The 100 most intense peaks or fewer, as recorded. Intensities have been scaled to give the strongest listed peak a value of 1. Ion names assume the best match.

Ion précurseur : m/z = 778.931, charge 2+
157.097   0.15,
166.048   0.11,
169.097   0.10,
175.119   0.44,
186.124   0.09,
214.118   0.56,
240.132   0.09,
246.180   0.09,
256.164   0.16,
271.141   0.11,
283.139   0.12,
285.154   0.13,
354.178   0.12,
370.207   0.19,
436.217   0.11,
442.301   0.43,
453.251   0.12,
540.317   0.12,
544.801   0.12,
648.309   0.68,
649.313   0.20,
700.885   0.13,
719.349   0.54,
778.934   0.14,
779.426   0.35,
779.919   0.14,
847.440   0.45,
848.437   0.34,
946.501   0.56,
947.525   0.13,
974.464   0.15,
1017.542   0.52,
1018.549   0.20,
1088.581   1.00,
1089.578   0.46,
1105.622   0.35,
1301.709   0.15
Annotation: b_2 = 157.097, internal-AP = 169.097, y_1 = 175.119, internal-VN-CO = 186.124, internal-VN = 214.118, b_3 = 256.164, internal-NVA = 285.154, b_4 = 370.207, b_6 = 540.317, y_11(2+) = 544.801, y_6 = 648.309, y_6 M+1 = 649.313, y_14(2+) = 700.885, y_7 = 719.349, prec(2+) = 778.934, y_8 = 847.440, y_8 M+1 = 848.437, y_9 = 946.501, y_10 = 1017.542, y_10 M+1 = 1018.549, y_11 = 1088.581, y_11 M+1 = 1089.578, y_13 = 1301.709
Candidate: GVVNVAAVKAPGFGDR [confident]
Explained intensity: 75%
Bonds covered: 10 of 15
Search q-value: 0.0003
Neutral mass: 1555.847 Da
Order not fixed by the main ion series: G1-V2, P11-D15

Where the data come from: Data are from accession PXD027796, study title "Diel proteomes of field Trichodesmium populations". Field populations of the nitrogen-fixing cyanobacterium Trichodesmium were sampled over a diel cycle in the subtropical Atlantic to follow day-night oscillations of the proteome. Colonies were collected in biological triplicate at several time points, and the study asks how photosynthesis and nitrogen fixation can occur together during the day. The sample: organism: Trichodesmium; material: colonies of mixed morphology; setting: open ocean surface, subtropical Atlantic; extract: SDS protein extract, tryptic digest. Enzyme: trypsin. Data were collected on Q Exactive HF.